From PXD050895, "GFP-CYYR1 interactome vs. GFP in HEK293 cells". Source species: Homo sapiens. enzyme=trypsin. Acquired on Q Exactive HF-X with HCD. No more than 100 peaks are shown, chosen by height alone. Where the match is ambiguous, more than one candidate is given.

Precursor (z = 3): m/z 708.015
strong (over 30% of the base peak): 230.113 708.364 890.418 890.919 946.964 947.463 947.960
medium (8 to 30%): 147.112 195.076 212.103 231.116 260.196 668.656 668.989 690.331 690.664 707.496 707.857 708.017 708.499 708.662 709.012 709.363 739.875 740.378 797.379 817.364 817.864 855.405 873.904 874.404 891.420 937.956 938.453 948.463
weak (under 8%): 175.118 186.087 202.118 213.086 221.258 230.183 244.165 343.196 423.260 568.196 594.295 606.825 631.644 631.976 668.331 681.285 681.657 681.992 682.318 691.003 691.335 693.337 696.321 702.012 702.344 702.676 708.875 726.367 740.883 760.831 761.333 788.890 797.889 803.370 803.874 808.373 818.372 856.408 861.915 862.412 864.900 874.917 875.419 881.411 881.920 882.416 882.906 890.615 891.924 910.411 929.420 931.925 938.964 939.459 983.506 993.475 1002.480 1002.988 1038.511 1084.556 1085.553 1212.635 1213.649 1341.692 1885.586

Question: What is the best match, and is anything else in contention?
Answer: TQLGEDHEKTKESSEYLK
Confidence: 0.99

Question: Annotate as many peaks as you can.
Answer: 230.113 is b2; 947.463 is y16(2+)+i; 946.964 is y16(2+); 890.418 is y15(2+); 890.919 is y15(2+)+i; 947.960 is y16(2+)+2i; 891.420 is y15(2+)+2i; 708.017 is p(3+); 739.875 is y12(2+); 147.112 is y1; 740.378 is y12(2+)+i; 948.463 is y16(2+)+3i; 690.331 is b12-17(2+); 938.453 is y16-18(2+)+i; 260.196 is y2; 855.405 is y7; 937.956 is y16-18(2+); 231.116 is b2+i; 212.103 is b2-18; 797.379 is y13(2+); 881.411 is y15-18(2+); 343.196 is b3; 891.924 is y15(2+)+3i; 1084.556 is y9; 202.118 is a2; 702.344 is p-18(3+)+i; 423.260 is y3; 938.964 is y16-18(2+)+2i; 702.676 is p-18(3+)+2i; 726.367 is y6; 702.012 is p-18(3+); 939.459 is y16-18(2+)+3i; 862.412 is y14(2+)+i; 1002.988 is y17-17(2+)+i; 1002.480 is y17-17(2+); 631.644 is y16(3+); 881.920 is y15-18(2+)+i; 740.883 is y12(2+)+2i; 606.825 is y10(2+); 1341.692 is y11; 931.925 is b16(2+); 1212.635 is y10; 983.506 is y8; 861.915 is y14(2+); 213.086 is b2-17; 1085.553 is y9+i; 856.408 is y7+i; 631.976 is y16(3+)+i; 882.416 is y15-18(2+)+2i; 788.890 is y13-17(2+); 1213.649 is y10+i